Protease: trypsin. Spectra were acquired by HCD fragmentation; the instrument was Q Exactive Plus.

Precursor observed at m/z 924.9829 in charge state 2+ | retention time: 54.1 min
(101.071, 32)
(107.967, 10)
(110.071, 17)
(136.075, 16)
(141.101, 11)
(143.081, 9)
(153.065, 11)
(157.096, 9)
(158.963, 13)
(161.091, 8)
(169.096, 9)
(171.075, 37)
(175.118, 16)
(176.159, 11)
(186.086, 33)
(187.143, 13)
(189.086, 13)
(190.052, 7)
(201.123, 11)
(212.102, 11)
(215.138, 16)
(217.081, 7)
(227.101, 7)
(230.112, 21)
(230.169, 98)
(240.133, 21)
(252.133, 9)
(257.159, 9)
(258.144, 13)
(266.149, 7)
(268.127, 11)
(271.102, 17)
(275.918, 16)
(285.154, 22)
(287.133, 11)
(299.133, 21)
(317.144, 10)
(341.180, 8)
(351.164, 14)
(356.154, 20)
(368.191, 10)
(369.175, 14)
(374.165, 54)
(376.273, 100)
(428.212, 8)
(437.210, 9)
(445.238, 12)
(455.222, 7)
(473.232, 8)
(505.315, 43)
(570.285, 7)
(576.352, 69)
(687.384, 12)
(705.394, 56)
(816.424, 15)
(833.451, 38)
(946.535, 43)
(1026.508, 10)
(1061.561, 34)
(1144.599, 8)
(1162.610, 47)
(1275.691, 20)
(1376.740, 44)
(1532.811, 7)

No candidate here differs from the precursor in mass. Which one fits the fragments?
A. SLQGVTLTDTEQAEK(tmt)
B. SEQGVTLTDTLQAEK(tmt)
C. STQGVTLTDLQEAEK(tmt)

Option C. Matched b and y ions by option: 5 for A, 5 for B and 14 for C.

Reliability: confident
Peak annotations: 376.273 is y1, 505.315 is y2, 576.352 is y3, 705.394 is y4, 833.451 is y5, 946.535 is y6, 1061.561 is y7, 1162.610 is y8, 1275.691 is y9, 1376.740 is y10, 189.086 is b2, 317.144 is b3, 374.165 is b4, 473.232 is b5, 687.384 is y4-H2O, 816.424 is y5-NH3, 171.075 is b2-H2O, 299.133 is b3-H2O, 356.154 is b4-H2O, 455.222 is b5-H2O, 161.091 is a2, 445.238 is a5, 157.096 is int GV, 186.086 is int QG, 187.143 is int TL-CO, 201.123 is int VT, 212.102 is int TQ-H2O, 215.138 is int TL, 217.081 is int TD, 230.112 is int TQ, 240.133 is int GVT-H2O, 258.144 is int GVT, 285.154 is int QGV, 287.133 is int TQG, 101.071 is immonium Q, 230.169 is intact tag